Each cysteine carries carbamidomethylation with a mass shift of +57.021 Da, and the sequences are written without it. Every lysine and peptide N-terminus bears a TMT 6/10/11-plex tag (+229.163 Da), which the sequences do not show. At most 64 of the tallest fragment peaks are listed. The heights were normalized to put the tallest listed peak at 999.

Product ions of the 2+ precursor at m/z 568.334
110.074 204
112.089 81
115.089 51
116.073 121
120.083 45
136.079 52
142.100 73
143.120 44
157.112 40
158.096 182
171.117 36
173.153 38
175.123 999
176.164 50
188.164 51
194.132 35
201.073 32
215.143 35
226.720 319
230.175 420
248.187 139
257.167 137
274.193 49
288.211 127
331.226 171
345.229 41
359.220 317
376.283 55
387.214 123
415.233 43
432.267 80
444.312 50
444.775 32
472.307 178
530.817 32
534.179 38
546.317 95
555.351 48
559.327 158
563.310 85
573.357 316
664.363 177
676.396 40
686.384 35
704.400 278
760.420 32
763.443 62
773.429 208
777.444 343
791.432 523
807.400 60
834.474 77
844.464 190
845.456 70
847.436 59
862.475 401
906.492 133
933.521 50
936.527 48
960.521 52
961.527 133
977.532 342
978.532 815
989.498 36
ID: EITMSAVR 0.99
Modified residues: only the fixed ones
Intensity explained: 63%
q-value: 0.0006
Residues the ladder does not order: none
Matched peaks: imm R-NH3 (112.089), int(AV-CO) (143.120), y1-H2O (157.112), y1-NH3 (158.096), int(AV) (171.117), y1 (175.123), int(IT) (215.143), whole tag (230.175), y2-NH3 (257.167), y2 (274.193), a1 (331.226), y3 (345.229), b1 (359.220), y4-NH3 (415.233), y4 (432.267), a2 (444.312), b2 (472.307), b3-H2O (555.351), p-H2O^2 (559.327), y5 (563.310), b3 (573.357), y6 (664.363), a4 (676.396), b4-H2O (686.384), b4 (704.400), y7-NH3 (760.420), a5 (763.443), b5-H2O (773.429), y7 (777.444), b5 (791.432), a6 (834.474), b6-H2O (844.464), b6-H2O isotope (845.456), b6 (862.475)

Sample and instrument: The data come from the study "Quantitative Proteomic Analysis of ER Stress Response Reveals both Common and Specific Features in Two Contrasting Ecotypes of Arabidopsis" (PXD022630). Material from Arabidopsis thaliana was analysed. Experimental condition: material: whole seedlings. Digestion: trypsin. Acquisition details: instrument Q Exactive, fragmentation HCD.